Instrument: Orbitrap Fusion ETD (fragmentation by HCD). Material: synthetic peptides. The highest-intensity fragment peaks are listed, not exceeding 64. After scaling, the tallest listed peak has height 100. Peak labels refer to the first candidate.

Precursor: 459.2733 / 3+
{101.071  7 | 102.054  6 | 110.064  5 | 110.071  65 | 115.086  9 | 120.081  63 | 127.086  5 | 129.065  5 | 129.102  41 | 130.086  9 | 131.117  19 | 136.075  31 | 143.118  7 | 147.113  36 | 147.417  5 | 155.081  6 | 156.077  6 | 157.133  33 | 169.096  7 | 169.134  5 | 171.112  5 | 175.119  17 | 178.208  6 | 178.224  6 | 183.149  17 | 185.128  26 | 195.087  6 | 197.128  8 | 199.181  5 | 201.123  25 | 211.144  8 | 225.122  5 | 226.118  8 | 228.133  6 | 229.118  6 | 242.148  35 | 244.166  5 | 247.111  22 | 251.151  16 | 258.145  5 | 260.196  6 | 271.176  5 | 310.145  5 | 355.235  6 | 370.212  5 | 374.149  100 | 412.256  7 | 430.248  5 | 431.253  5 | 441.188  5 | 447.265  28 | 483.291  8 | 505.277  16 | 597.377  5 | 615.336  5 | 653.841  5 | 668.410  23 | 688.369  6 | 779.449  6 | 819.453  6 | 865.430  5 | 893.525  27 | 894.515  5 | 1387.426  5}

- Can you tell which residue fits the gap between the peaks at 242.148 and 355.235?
  Gap: 113.087 | Match: leucine or isoleucine (L/I) | Residue mass: 113.084

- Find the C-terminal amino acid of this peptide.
  K, lysine.

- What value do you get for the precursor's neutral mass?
  (m/z − 1.00728) × 3 = 1374.798 Da.

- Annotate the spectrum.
  147.113 = y1 +K | 260.196 = y2 +L | 597.377 = y5 +SLH | 668.410 = y6 +A | 893.525 = y8 +PQ | 447.265 = y8++ | 242.148 = b2 +LQ | 355.235 = b3 +L | 483.291 = b4 +Q | 779.449 = b7 +PQA | 129.102 = y1-H2O | 130.086 = y1-NH3 | 225.122 = b2-NH3 | 370.212 = internal QLQ | 101.071 = imm(Q) | 110.071 = imm(H) | 894.515 = y8 M+1

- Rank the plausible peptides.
  LQLQPQASLHLK
Confidence: 99%
Other possibilities: none in contention

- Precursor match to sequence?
  m/z (calc) = 459.2734; error = -0.2 ppm.

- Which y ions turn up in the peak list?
  y1, y2, y5, y6 and y8.

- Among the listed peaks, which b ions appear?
  b2, b3, b4 and b7.

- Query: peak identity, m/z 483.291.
  You are looking at b4 at m/z 483.291, which corresponds to the first 4 residues (LQLQ), charge 1+.